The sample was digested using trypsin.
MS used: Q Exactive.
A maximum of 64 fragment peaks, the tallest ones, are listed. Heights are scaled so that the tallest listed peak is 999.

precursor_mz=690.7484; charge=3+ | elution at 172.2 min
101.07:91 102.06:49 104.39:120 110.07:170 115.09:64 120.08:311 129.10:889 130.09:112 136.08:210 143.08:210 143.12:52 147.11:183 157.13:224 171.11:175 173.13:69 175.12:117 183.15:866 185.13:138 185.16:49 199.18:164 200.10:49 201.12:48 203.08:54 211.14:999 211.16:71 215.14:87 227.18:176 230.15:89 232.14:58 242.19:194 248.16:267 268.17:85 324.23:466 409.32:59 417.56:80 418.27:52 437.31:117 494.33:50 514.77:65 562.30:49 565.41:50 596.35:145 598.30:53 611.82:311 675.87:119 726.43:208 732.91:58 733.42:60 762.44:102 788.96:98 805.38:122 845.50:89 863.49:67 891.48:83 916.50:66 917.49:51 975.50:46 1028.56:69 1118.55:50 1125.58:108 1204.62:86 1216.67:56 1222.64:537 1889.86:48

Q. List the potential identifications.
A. LGLPLILKPPHEGSTVGITK - 98%

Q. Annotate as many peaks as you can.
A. 147.11 y1, 248.16 y2, 418.27 y4, 762.44 y8, 891.48 y9, 514.77 y10(2+), 1125.58 y11, 1222.64 y12, 611.82 y12(2+), 675.87 y13(2+), 788.96 y15(2+), 845.50 y16(2+), 596.35 y17(3+), 171.11 b2, 494.33 b5, 129.10 y1-H2O, 130.09 y1-NH3, 230.15 y2-H2O, 201.12 y4-NH3(2+), 1204.62 y12-H2O, 143.12 a2, 268.17 int. GLP, 324.23 int. LPL, 437.31 int. LPLI, 565.41 int. PLILK, 102.06 E immonium, 110.07 H immonium